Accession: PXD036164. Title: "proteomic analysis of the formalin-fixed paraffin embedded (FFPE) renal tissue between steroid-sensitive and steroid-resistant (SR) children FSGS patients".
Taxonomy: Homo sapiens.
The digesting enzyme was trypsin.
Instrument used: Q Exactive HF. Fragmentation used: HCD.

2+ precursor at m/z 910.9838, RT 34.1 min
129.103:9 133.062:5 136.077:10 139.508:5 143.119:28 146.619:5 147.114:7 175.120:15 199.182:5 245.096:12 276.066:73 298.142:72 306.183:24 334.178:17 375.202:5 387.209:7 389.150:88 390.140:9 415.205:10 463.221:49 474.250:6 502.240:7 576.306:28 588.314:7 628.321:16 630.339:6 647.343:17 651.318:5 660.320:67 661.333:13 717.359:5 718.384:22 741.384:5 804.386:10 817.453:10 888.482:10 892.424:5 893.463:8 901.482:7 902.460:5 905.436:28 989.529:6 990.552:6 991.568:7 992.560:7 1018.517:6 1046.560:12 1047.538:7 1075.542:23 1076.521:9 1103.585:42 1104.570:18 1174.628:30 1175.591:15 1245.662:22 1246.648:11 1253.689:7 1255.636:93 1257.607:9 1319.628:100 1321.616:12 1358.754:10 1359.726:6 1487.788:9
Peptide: [+57.0215]-IYELAAGGTAVGTGLNTR
Match confidence: 70%
Precursor neutral mass: 1819.953 Da
Labelled peaks:
129.103 9 ?
133.062 5 ?
136.077 10 Imm-Y
139.508 5 ?
143.119 28 a1
146.619 5 ?
147.114 7 ?
175.120 15 y1
199.182 5 ?
245.096 12 ?
276.066 73 ?
298.142 72 ?
306.183 24 a2
334.178 17 b2
375.202 5 ?
387.209 7 ?
389.150 88 ?
390.140 9 ?
415.205 10 ?
463.221 49 b3
474.250 6 ?
502.240 7 ?
576.306 28 b4
588.314 7 ?
628.321 16 ?
630.339 6 ?
647.343 17 b5
651.318 5 ?
660.320 67 ?
661.333 13 ?
717.359 5 ?
718.384 22 b6
741.384 5 ?
804.386 10 ?
817.453 10 y8
888.482 10 y9
892.424 5 ?
893.463 8 ?
901.482 7 ?
902.460 5 precursor-NH3 2+
905.436 28 ?
989.529 6 y10
990.552 6 ?
991.568 7 ?
992.560 7 ?
1018.517 6 ?
1046.560 12 y11
1047.538 7 ?
1075.542 23 ?
1076.521 9 ?
1103.585 42 b11
1104.570 18 ?
1174.628 30 y13
1175.591 15 ?
1245.662 22 y14
1246.648 11 ?
1253.689 7 ?
1255.636 93 ?
1257.607 9 ?
1319.628 100 ?
1321.616 12 ?
1358.754 10 y15
1359.726 6 ?
1487.788 9 y16